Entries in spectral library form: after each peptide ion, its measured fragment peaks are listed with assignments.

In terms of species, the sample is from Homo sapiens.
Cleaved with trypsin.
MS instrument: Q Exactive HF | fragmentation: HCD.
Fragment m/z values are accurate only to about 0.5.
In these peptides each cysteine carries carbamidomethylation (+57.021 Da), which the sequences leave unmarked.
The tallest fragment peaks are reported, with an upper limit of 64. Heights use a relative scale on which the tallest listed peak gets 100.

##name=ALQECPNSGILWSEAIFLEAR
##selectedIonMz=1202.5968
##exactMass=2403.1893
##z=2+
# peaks
129.16 Th, 13.26;
132.96 Th, 22.47;
157.18 Th, 50.88 <a2>;
175.17 Th, 49.19 <y1>;
185.20 Th, 34.20 <b2>;
212.16 Th, 40.21;
240.24 Th, 22.64;
241.09 Th, 24.08;
242.14 Th, 29.22;
246.25 Th, 68.31 <y2>;
258.07 Th, 70.31;
259.06 Th, 15.81;
299.25 Th, 20.23;
311.17 Th, 14.42;
313.15 Th, 31.37 <b3>;
314.13 Th, 18.24;
332.27 Th, 15.09;
339.20 Th, 13.62;
356.19 Th, 15.75;
361.33 Th, 14.44;
371.27 Th, 13.77;
372.16 Th, 24.45;
373.22 Th, 18.82;
375.22 Th, 21.08 <y3>;
381.13 Th, 19.18;
382.98 Th, 14.14;
397.00 Th, 14.56;
399.99 Th, 18.53;
401.12 Th, 24.99;
411.10 Th, 16.54;
419.33 Th, 20.63;
424.22 Th, 20.61 <b4-18>;
441.22 Th, 25.37;
442.25 Th, 45.19 <b4>;
459.21 Th, 16.74;
461.22 Th, 14.66;
469.23 Th, 27.56;
474.19 Th, 17.60;
488.29 Th, 35.77 <y4>;
537.31 Th, 16.32;
567.35 Th, 13.10;
582.33 Th, 19.02;
629.22 Th, 13.12;
635.31 Th, 54.35 <y5>;
636.36 Th, 27.61 <y5 13C>;
671.17 Th, 13.60;
748.41 Th, 22.24 <y6>;
749.51 Th, 16.14;
819.51 Th, 52.64 <y7>;
820.50 Th, 27.22 <y7 13C>;
940.08 Th, 13.68;
949.58 Th, 24.96;
1035.48 Th, 63.87 <y9>;
1036.43 Th, 63.67;
1037.54 Th, 21.29;
1221.56 Th, 61.18 <y10>;
1222.58 Th, 72.75;
1223.62 Th, 31.01;
1334.68 Th, 62.74 <y11>;
1335.71 Th, 100.00;
1336.71 Th, 37.45;
1448.83 Th, 14.89;
1505.75 Th, 26.71;
1592.92 Th, 15.92
Assignment confidence: 99%

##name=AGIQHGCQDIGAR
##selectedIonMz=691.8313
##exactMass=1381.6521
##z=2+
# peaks
129.14 Th, 29.52 <b2>;
147.14 Th, 16.41;
157.04 Th, 18.18 <y1-18>;
159.16 Th, 12.72;
175.23 Th, 22.99 <y1>;
185.12 Th, 14.71;
187.14 Th, 11.74;
195.19 Th, 8.24;
200.19 Th, 7.79;
204.14 Th, 19.29;
221.13 Th, 14.49;
227.20 Th, 7.65;
234.16 Th, 13.70;
235.14 Th, 8.25;
239.14 Th, 10.71;
240.18 Th, 10.36;
242.17 Th, 16.64 <b3>;
248.15 Th, 9.78;
249.09 Th, 14.82;
259.23 Th, 12.57;
283.27 Th, 7.93;
284.28 Th, 8.61;
286.11 Th, 9.92 <y3-17>;
301.25 Th, 54.79;
302.21 Th, 15.43;
303.17 Th, 14.14;
396.46 Th, 7.68;
399.29 Th, 7.63 <y4-17>;
411.31 Th, 7.93;
412.22 Th, 8.49;
416.22 Th, 45.97 <y4>;
438.29 Th, 14.82;
439.33 Th, 8.10;
462.28 Th, 8.52;
479.17 Th, 10.21 <a5>;
483.09 Th, 7.59;
507.34 Th, 42.29 <b5>;
531.38 Th, 9.53 <y5>;
543.32 Th, 16.11;
553.56 Th, 10.60;
562.60 Th, 26.54;
564.12 Th, 9.47 <b6>;
575.72 Th, 7.71;
578.46 Th, 7.72;
593.13 Th, 8.14;
618.10 Th, 8.27;
627.37 Th, 16.20;
628.33 Th, 9.89;
630.95 Th, 10.72;
644.68 Th, 7.69;
659.64 Th, 16.81;
674.25 Th, 12.92;
683.84 Th, 10.92;
766.37 Th, 8.08;
819.46 Th, 14.83 <y7>;
876.35 Th, 100.00 <y8>;
877.33 Th, 17.99 <y8 13C>;
879.51 Th, 9.24;
1013.43 Th, 60.50 <y9>;
1014.41 Th, 12.79 <y9 13C>;
1061.55 Th, 8.25;
1082.53 Th, 9.03;
1124.60 Th, 11.09 <y10-17>;
1141.54 Th, 13.33 <y10>
Assignment confidence: 99%

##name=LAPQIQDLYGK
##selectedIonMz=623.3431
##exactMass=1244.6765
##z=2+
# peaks
129.06 Th, 30.22 <y1-18>;
130.05 Th, 16.35;
136.11 Th, 35.23 <immonium Y>;
147.08 Th, 26.39 <y1>;
157.03 Th, 32.96 <a2>;
173.14 Th, 8.35;
185.23 Th, 20.48 <b2>;
186.15 Th, 12.73;
187.16 Th, 7.45;
197.17 Th, 6.85;
198.24 Th, 19.75;
199.25 Th, 5.94;
204.13 Th, 64.60 <y2>;
207.21 Th, 7.08;
217.12 Th, 16.52;
226.13 Th, 100.00;
227.20 Th, 8.97;
235.19 Th, 8.26;
242.18 Th, 11.10;
244.10 Th, 9.48;
270.31 Th, 6.71;
294.24 Th, 25.88;
311.21 Th, 8.57;
330.22 Th, 13.06;
339.23 Th, 31.25;
353.21 Th, 7.81 <y6-18(2+)>;
357.17 Th, 41.82;
367.18 Th, 49.98 <y3>;
407.27 Th, 10.02;
442.25 Th, 12.52;
450.25 Th, 7.31;
467.30 Th, 16.49;
468.18 Th, 21.23;
470.39 Th, 10.70;
473.93 Th, 22.66 <y8-18(2+)>;
480.22 Th, 34.20 <y4>;
485.27 Th, 6.21;
502.36 Th, 6.52;
520.17 Th, 12.73;
522.93 Th, 32.08;
531.30 Th, 67.09 <y9(2+)>;
539.36 Th, 7.65;
564.16 Th, 8.67;
565.19 Th, 14.76;
581.26 Th, 5.98;
582.21 Th, 30.10;
595.28 Th, 37.23 <y5>;
605.29 Th, 6.55;
633.41 Th, 6.36 <b6-18>;
667.40 Th, 9.75;
695.24 Th, 11.88;
705.31 Th, 7.71 <y6-18>;
706.39 Th, 20.64 <y6-17>;
707.42 Th, 8.28 <y6-17 13C>;
723.41 Th, 49.56 <y6>;
724.41 Th, 5.88 <y6 13C>;
836.44 Th, 89.26 <y7>;
837.36 Th, 16.86 <y7 13C>;
946.46 Th, 12.21 <y8-18>;
947.49 Th, 38.28 <y8-17>;
964.43 Th, 27.78 <y8>;
965.34 Th, 6.19 <y8 13C>;
1061.55 Th, 29.83 <y9>;
1062.67 Th, 7.18 <y9 13C>
Assignment confidence: 99%